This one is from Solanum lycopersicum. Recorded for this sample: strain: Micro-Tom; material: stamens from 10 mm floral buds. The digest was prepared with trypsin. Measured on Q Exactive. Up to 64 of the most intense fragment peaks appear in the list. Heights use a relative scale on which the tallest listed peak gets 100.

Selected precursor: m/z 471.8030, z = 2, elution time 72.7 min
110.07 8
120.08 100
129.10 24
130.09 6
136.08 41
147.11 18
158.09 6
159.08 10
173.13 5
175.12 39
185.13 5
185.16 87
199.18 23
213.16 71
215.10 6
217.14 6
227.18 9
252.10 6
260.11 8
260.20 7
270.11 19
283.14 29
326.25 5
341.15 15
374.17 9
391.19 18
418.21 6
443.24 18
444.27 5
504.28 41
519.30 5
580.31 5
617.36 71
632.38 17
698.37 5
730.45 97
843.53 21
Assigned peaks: 158.09 -> y(1)-NH3 | 175.12 -> y(1) | 185.16 -> a(2) | 199.18 -> internal-LL-CO | 213.16 -> b(2) | 227.18 -> internal-LL | 326.25 -> b(3) | 374.17 -> y(3)-NH3 | 391.19 -> y(3) | 504.28 -> y(4) | 617.36 -> y(5) | 730.45 -> y(6) | 843.53 -> y(7)
Top hit: VLLLLSER
Probability correct: 99%
Chemical formula: C43H79N11O12 | Monoisotopic mass: 941.5910 Da | Precursor error: +0.5 ppm | Intensity explained: 57% | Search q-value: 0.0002 | From protein: Conserved oligomeric Golgi complex subunit 5 (A0A3Q7J6E3) | Location: 491-498 | Stretches of unproven order: S6-E7